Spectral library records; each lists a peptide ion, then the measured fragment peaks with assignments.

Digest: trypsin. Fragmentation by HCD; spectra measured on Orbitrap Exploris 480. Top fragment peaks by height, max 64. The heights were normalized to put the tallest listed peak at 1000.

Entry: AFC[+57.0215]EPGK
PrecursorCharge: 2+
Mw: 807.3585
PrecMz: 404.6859
ions:
  102.055: 29  # E immonium
  110.071: 148
  119.081: 26
  120.081: 1000  # F immonium
  129.102: 204  # y1-H2O
  130.086: 86  # y1-NH3
  133.043: 109  # C(cam) immonium
  136.076: 80
  143.118: 28
  145.097: 26
  147.113: 305  # y1
  159.076: 23
  165.102: 92
  173.092: 23
  173.128: 29
  175.119: 85
  186.124: 22  # y2-H2O
  191.118: 771  # a2
  193.097: 55
  199.181: 96
  201.123: 45
  204.134: 80  # y2
  212.139: 19
  218.150: 18
  219.113: 123  # b2
  221.092: 31
  227.175: 20
  232.140: 27
  240.134: 93
  244.166: 31
  246.181: 107
  251.151: 20
  262.086: 45  # int. C[+57.0215]E-CO
  276.134: 25
  283.176: 59  # y3-H2O
  290.081: 69  # int. C[+57.0215]E
  295.634: 35  # y5²⁺
  301.187: 807  # y3
  308.106: 31  # int. FC[+57.0215]
  321.659: 20
  322.152: 24
  350.670: 19
  369.168: 94  # y6²⁺
  369.200: 41
  379.195: 138
  386.240: 253
  386.679: 24
  388.230: 21
  412.219: 125  # y4-H2O
  430.230: 68  # y4
  435.737: 26
  489.278: 70
  498.194: 31
  532.262: 100
  546.279: 39
  573.232: 35  # y5-NH3
  583.324: 23
  588.345: 41
  590.260: 552  # y5
  611.278: 20
  660.323: 22
  670.358: 64
  737.329: 104  # y6
  757.384: 89
Certainty: 0.99

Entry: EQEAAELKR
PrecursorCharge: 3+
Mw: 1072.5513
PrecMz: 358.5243
ions:
  102.055: 798  # a1
  110.071: 203
  115.087: 184  # int. AA-CO
  129.066: 801
  129.102: 530
  130.086: 91
  136.076: 159
  143.081: 146  # int. AA
  143.118: 162
  147.076: 78
  147.113: 221
  155.081: 115
  156.077: 85
  157.134: 88
  173.092: 257  # int. EA-CO
  173.128: 117
  175.119: 810  # y1
  183.077: 86  # int. EA-H2O
  185.128: 96
  187.144: 195
  195.076: 198
  197.129: 191
  201.087: 296  # int. EA
  201.123: 92
  208.653: 319  # y3²⁺
  212.103: 273
  215.139: 440
  223.072: 107
  236.629: 250
  237.131: 384
  240.098: 512  # b2-H2O
  241.082: 160  # b2-NH3
  244.165: 82
  264.168: 384  # y4-H2O²⁺
  272.124: 75  # int. EAA
  273.174: 148  # y4²⁺
  288.203: 110
  303.214: 442  # y2
  308.692: 816  # y5²⁺
  312.119: 110
  317.219: 126
  340.842: 314
  341.017: 107
  344.211: 831  # y6²⁺
  352.114: 230
  375.199: 85
  377.146: 90
  383.156: 136
  399.727: 1000  # y7-H2O²⁺
  408.732: 242  # y7²⁺
  416.298: 716  # y3
  418.267: 121
  423.151: 92
  455.243: 474
  463.756: 137  # y8-H2O²⁺
  464.249: 623  # y8-NH3²⁺
  472.252: 219
  473.254: 395
  502.299: 104
  527.330: 92  # y4-H2O
  531.327: 78
  545.341: 573  # y4
  616.378: 504  # y5
  687.415: 147  # y6
Certainty: 0.99

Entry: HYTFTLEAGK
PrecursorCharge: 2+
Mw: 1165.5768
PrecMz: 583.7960
ions:
  101.071: 78  # int. AG-CO
  102.055: 101  # E immonium
  104.053: 71
  110.071: 937  # H immonium
  120.081: 179  # F immonium
  129.066: 56  # int. AG
  129.102: 411  # y1-H2O
  130.086: 98  # y1-NH3
  136.076: 102  # Y immonium
  138.066: 67
  143.118: 121
  147.113: 203  # y1
  157.097: 233
  157.134: 53
  159.113: 73
  165.069: 40
  171.113: 74
  173.092: 41
  175.119: 106
  185.165: 39
  186.124: 63  # y2-H2O
  187.108: 49  # y2-NH3
  201.124: 55
  204.134: 219  # y2
  225.159: 42
  229.118: 70
  232.140: 44
  244.165: 88
  249.124: 49  # int. TF
  270.181: 61
  273.135: 454  # a2
  275.171: 237  # y3
  301.130: 538  # b2
  332.674: 152
  340.140: 39
  379.210: 41
  385.209: 69
  386.205: 50  # y4-H2O
  402.177: 40  # b3
  404.214: 84  # y4
  410.720: 244
  436.230: 374
  491.280: 42
  513.243: 40
  517.300: 48  # y5
  551.258: 866
  566.256: 47
  574.791: 142  # p-H2O²⁺
  618.348: 54  # y6
  632.282: 48  # b5-H2O
  647.294: 39
  650.295: 55  # b5
  664.342: 281
  690.356: 86
  716.409: 84
  721.363: 1000
  745.364: 50  # b6-H2O
  763.376: 67  # b6
  765.415: 99  # y7
  820.432: 77
  844.468: 38
  866.462: 460  # y8
  892.424: 122  # b7
  1029.526: 289  # y9
Certainty: 0.99

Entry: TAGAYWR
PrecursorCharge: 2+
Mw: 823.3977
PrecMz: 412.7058
ions:
  101.071: 158  # int. AG-CO
  102.055: 31
  110.071: 97
  115.075: 25
  120.081: 92
  127.087: 27
  128.107: 21
  129.066: 46  # int. AG
  129.102: 60
  130.086: 28
  136.076: 185  # Y immonium
  145.097: 801  # a2
  147.113: 45
  155.082: 22  # b2-H2O
  158.092: 24  # y1-NH3
  159.092: 59  # W immonium
  173.092: 272  # b2
  173.128: 194
  175.119: 136  # y1
  185.165: 74
  187.071: 25
  191.082: 29
  201.123: 43
  204.134: 31
  212.102: 22  # b3-H2O
  213.160: 35
  224.127: 31
  230.113: 65  # b3
  235.144: 37
  275.125: 42
  292.129: 21  # int. GAY
  314.136: 39
  322.156: 22  # int. YW-CO
  342.183: 58
  344.171: 67  # y2-NH3
  350.150: 19  # int. YW
  351.670: 19
  361.198: 49  # y2
  362.157: 25
  362.712: 35
  376.729: 21
  377.701: 24
  409.220: 32
  437.735: 23
  462.754: 29
  476.228: 27
  507.234: 26  # y3-NH3
  508.248: 24
  524.262: 141  # y3
  546.301: 43
  560.348: 32
  561.350: 34
  595.299: 102  # y4
  623.315: 22
  635.294: 31  # y5-NH3
  645.310: 20
  652.320: 1000  # y5
  662.307: 21
  683.357: 33
  702.331: 52
  723.355: 202  # y6
  724.415: 54
  754.396: 25
  825.432: 58
Certainty: 0.99

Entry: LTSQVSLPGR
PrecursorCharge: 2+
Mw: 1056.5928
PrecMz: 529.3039
ions:
  101.071: 104  # Q immonium
  102.055: 55
  105.066: 71
  110.071: 114
  120.081: 107
  129.102: 103
  136.076: 272
  142.123: 155
  147.113: 84
  152.107: 86
  158.092: 50  # y1-NH3
  169.133: 71
  175.119: 311  # y1
  185.056: 54
  185.092: 162
  187.144: 518  # a2
  197.128: 134  # b2-H2O
  199.180: 81
  213.087: 68
  215.139: 400  # b2
  216.098: 255
  249.090: 298
  259.074: 106
  266.162: 54
  277.085: 172
  284.175: 117
  285.087: 61
  285.175: 124
  288.203: 58
  303.098: 101
  312.167: 89  # y3-NH3
  315.166: 57  # int. SQV
  329.158: 68
  329.193: 322  # y3
  369.716: 71  # y7-H2O²⁺
  375.235: 218
  393.224: 68
  440.148: 76
  442.277: 113  # y4
  461.201: 222
  479.717: 76
  486.267: 64
  497.727: 524
  504.278: 365
  511.288: 69  # b5-H2O
  511.715: 74
  521.213: 67
  581.286: 610
  601.294: 52
  619.305: 686
  628.378: 608  # y6
  672.404: 77
  682.334: 330
  683.387: 65
  692.318: 52
  739.413: 67  # y7-NH3
  743.442: 153
  756.438: 142  # y7
  782.368: 1000
  843.468: 581  # y8
  893.399: 137
  911.410: 302
  921.395: 551
  944.516: 125  # y9
Certainty: 0.99